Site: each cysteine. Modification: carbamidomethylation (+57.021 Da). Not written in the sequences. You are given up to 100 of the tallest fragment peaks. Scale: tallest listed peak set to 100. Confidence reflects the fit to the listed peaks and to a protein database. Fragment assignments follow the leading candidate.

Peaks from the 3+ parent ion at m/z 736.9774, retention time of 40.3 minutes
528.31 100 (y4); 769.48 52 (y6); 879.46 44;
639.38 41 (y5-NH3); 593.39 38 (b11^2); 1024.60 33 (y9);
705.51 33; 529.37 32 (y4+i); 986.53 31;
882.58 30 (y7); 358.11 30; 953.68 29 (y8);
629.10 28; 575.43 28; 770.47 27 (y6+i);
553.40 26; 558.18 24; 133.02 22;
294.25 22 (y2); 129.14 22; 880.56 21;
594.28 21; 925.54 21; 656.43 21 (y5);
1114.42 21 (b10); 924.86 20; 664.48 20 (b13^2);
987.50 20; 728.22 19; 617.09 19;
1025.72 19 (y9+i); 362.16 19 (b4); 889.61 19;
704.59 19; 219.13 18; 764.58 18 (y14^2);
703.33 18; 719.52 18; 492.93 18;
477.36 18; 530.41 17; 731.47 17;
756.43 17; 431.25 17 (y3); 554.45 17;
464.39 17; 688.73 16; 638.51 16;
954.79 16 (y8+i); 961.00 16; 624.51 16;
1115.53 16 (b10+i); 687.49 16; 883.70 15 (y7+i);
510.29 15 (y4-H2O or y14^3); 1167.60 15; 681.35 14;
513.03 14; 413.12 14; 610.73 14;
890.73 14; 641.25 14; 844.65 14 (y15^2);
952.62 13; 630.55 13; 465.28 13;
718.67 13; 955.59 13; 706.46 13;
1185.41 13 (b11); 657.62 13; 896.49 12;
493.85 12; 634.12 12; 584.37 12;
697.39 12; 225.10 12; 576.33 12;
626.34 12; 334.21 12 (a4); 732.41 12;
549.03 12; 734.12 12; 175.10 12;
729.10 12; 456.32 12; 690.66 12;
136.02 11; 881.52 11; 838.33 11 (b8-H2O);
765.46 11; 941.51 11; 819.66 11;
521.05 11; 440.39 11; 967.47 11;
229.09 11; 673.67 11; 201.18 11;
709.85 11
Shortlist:
- GSGCCCSSEEAAALLQPHM(ox)K: 0.99
Modifications: oxidation on M19
Precursor error: +1.6 ppm
Bonds covered: 12 of 19
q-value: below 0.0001
Organism: Toxoplasma gondii
Order taken from the database: G1-C4, S7-E10, M19-K20

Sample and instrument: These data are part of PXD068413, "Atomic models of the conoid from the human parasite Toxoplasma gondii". Species: Toxoplasma gondii. Enzyme used for proteolysis: trypsin. The spectra were recorded on Orbitrap Eclipse. The fragment scans are low resolution (about ±0.5 m/z).